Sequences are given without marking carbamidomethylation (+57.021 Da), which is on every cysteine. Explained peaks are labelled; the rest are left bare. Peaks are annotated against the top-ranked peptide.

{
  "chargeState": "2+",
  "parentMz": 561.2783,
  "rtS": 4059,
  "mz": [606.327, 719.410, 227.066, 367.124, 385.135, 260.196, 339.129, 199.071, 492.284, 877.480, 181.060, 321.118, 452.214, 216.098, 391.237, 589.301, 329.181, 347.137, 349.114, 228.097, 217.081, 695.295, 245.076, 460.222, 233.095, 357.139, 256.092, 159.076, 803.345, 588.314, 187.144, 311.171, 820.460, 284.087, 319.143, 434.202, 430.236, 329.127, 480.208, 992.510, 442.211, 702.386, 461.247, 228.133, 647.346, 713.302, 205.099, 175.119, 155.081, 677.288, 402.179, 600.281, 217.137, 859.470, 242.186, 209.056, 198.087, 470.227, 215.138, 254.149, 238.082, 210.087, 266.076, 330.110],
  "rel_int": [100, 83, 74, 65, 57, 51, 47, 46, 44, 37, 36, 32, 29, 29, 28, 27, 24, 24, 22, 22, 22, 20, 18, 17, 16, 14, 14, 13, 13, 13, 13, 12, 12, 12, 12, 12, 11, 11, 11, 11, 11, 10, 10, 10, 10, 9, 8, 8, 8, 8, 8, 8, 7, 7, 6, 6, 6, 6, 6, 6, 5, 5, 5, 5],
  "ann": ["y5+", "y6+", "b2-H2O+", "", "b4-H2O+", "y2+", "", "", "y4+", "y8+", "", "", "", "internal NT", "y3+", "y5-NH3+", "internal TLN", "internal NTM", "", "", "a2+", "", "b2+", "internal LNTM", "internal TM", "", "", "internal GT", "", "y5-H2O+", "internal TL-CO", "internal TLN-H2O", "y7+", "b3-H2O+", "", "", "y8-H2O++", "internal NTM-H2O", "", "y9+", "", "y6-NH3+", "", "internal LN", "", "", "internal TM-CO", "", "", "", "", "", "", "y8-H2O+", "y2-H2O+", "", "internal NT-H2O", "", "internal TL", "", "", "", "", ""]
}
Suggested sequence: EDGTLNTMIK
Conf.: near certain
Monoisotopic mass: 1120.5434 Da | Error: -1.2 ppm | Share of listed intensity explained: 61% | Cleavages seen: 8 of 9 | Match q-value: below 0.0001 | From protein: His/Glu/Gln/Arg/opine family ABC transporter, periplasmic His/Glu/Gln/Arg/opine family-binding protein (SPO1306, Q5LTV6) | Observed mass: 1120.542 Da | Order not shown by the fragments: I9-K10

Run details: The study covers Alteromonas macleodii and Ruegeria pomeroyi DSS-3. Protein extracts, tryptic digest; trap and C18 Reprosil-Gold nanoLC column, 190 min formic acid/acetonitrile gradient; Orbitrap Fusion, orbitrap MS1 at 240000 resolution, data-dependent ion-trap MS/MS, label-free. Recorded for this sample: strain: DSS-3; material: cells; medium: acetate. The sample was digested using trypsin. Spectra from Orbitrap Fusion.